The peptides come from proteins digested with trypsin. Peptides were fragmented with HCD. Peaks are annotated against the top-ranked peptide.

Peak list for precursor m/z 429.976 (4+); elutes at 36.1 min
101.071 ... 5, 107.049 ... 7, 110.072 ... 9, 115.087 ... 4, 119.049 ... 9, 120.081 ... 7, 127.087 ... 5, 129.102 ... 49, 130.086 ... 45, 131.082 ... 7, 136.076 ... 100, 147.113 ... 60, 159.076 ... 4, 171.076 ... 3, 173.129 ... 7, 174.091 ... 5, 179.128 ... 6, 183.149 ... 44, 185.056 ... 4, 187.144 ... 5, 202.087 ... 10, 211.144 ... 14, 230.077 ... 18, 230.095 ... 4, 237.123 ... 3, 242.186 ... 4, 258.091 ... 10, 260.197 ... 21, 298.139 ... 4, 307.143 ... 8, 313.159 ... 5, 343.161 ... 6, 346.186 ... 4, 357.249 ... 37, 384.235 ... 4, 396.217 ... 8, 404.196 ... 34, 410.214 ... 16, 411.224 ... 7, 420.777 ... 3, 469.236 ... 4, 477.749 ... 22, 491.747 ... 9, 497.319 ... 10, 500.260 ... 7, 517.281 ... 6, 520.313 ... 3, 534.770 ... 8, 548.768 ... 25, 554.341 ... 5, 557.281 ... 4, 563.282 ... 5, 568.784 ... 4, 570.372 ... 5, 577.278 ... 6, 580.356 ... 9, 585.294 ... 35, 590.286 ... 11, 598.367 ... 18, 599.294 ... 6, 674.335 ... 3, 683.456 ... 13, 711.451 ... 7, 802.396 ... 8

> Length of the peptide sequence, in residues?
Residue count: 14.

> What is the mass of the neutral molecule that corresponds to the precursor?
In daltons, 1715.875, from (m/z − 1.00728) × 4.

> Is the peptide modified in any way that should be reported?
Nope.

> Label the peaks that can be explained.
147.113 y1 | 260.197 y2 | 357.249 y3 | 179.128 y3++ | 520.313 y4 | 159.076 b2 | 346.186 b6++ | 410.214 b7++ | 491.747 b8++ | 548.768 b9++ | 599.294 b10++ | 129.102 y1-H2O | 130.086 y1-NH3 | 242.186 y2-H2O | 674.335 b6-NH3 | 802.396 b7-NH3 | 590.286 b10-H2O++ | 131.082 a2 | 183.149 int(PI-CO) | 211.144 int(PI) | 101.071 immonium Q | 136.076 immonium Y

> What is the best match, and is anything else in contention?
SARYRGQYNTYPIK
Est. probability: 0.99

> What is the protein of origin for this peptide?
Protein transport protein Sec61 subunit alpha isoform 1 (Sec61a1, P61620), residues 269 to 282.